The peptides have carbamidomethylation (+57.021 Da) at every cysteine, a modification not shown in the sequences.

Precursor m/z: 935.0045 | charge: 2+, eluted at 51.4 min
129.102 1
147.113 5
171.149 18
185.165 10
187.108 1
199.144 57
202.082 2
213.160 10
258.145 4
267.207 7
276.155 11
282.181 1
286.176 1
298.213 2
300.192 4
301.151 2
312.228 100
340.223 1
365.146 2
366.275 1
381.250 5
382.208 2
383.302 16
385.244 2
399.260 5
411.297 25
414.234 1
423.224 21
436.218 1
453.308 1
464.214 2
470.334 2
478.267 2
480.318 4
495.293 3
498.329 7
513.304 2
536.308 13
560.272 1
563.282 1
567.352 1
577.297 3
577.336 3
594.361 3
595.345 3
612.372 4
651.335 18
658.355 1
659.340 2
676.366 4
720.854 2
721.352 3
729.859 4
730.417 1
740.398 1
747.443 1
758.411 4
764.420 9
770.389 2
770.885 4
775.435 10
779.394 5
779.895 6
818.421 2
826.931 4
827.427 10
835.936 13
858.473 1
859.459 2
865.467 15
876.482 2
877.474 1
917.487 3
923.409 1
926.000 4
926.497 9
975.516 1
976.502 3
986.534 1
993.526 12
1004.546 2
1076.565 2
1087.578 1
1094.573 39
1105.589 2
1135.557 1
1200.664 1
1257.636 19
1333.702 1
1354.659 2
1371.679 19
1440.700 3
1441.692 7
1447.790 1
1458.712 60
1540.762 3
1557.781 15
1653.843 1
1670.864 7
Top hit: VVLVSNYTQTLDLFEK - 99%
Calculated monoisotopic mass: 1867.9931 Da | Bond coverage: 14 of 15 | Stretches of unproven order: none
Ion assignments:
mz,ion
147.11,y1 +K
276.16,y2 +E
423.22,y3 +F
536.31,y4 +L
651.34,y5 +D
764.42,y6 +L
865.47,y7 +T
993.53,y8 +Q
1094.57,y9 +T
1257.64,y10 +Y
1371.68,y11 +N
1458.71,y12 +S
729.86,y12 2+
1557.78,y13 +V
779.39,y13 2+
1670.86,y14 +L
835.94,y14 2+
199.14,b2 +VV
312.23,b3 +L
411.30,b4 +V
498.33,b5 +S
612.37,b6 +N
775.44,b7 +Y
876.48,b8 +T
1004.55,b9 +Q
1105.59,b10 +T
1333.70,b12 +LD
129.10,y1-H2O
258.15,y2-H2O
975.52,y8-H2O
976.50,y8-NH3
1076.57,y9-H2O
1354.66,y11-NH3
1440.70,y12-H2O
1441.69,y12-NH3
720.85,y12-H2O 2+
721.35,y12-NH3 2+
1540.76,y13-NH3
770.39,y13-H2O 2+
770.89,y13-NH3 2+
1653.84,y14-NH3
826.93,y14-H2O 2+
827.43,y14-NH3 2+
480.32,b5-H2O
594.36,b6-H2O
595.35,b6-NH3
758.41,b7-NH3
858.47,b8-H2O
859.46,b8-NH3
986.53,b9-H2O
1087.58,b10-H2O
1200.66,b11-H2O
171.15,a2
383.30,a4
470.33,a5
747.44,a7
926.00,parent-H2O 2+
926.50,parent-NH3 2+
185.17,internal-VL-CO
187.11,internal-VS
202.08,internal-SN
213.16,internal-VL
282.18,internal-LVS-H2O
300.19,internal-LVS
301.15,internal-VSN
365.15,internal-SNY
399.26,internal-VLVS
414.23,internal-LVSN
464.21,internal-VSNY
779.90,y13 2+ 13C

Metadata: Sample details: run type: standard. These are HCD spectra. Source: synthetic peptides.